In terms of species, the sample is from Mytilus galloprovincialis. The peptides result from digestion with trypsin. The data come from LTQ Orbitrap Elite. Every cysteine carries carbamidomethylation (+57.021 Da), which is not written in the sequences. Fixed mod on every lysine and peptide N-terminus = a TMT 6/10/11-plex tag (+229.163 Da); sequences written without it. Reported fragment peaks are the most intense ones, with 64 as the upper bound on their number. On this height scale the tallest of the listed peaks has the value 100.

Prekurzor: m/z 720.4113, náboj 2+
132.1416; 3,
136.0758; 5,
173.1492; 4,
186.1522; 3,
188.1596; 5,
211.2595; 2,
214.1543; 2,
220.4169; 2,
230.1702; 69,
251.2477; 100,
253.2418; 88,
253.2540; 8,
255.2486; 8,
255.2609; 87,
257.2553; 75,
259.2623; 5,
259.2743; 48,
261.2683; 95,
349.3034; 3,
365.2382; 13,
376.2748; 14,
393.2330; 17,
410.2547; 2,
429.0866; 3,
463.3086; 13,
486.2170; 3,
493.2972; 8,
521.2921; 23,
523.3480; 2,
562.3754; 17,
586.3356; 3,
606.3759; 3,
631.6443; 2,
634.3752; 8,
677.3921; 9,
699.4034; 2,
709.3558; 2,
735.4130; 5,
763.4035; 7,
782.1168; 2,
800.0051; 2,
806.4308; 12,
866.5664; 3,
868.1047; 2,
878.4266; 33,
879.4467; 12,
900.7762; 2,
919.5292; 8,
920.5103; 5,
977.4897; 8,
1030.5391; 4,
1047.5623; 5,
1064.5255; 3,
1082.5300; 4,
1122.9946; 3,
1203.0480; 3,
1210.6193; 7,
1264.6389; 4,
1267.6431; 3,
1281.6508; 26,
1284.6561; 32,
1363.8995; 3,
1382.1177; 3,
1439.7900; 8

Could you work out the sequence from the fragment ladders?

A precursor at m/z 720.4113 with charge 2+ means a neutral mass of 1438.808 Da.

y-ion ladder, read starting at the C-terminus, from H2O plus a proton (19.018):
y1 376.2748: +357.2570 = K(+229.16)
y2 463.3086: +87.0338 = S
y3 562.3754: +99.0668 = V
y? 919.5292: +357.1538 = residues not identified by this step
Beyond the last y ion, up to the whole peptide (MH+): 520.29 = maybe Q + Y, after taking off the terminal +229.16; order not shown

The b series is read from the N-terminus and starts from a proton (1.007):
b1 393.2330: +392.2257 = Y with the terminal +229.16
b2 521.2921: +128.0591 = Q
b3 634.3752: +113.0831 = L/I

From b 634.3752, y 562.3754 and the neutral mass: 244.07 = maybe D + E, or M(+15.99) + P; order not shown

These steps get as far as YQL[244.07 Da]VSK, leaving the gaps open. L is written for L/I.

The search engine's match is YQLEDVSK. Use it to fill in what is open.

ED weighs 244.070, for the gap of 244.07.
Peptide mass: 1438.807 Da (calculated).

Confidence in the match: 99%
Peak assignments: 136.0758 [immonium Y], 230.1702 [tag ion], 365.2382 [a1+], 376.2748 [y1+], 393.2330 [b1+], 463.3086 [y2+], 493.2972 [a2+], 521.2921 [b2+], 562.3754 [y3+], 606.3759 [a3+], 634.3752 [b3+], 919.5292 [y6+]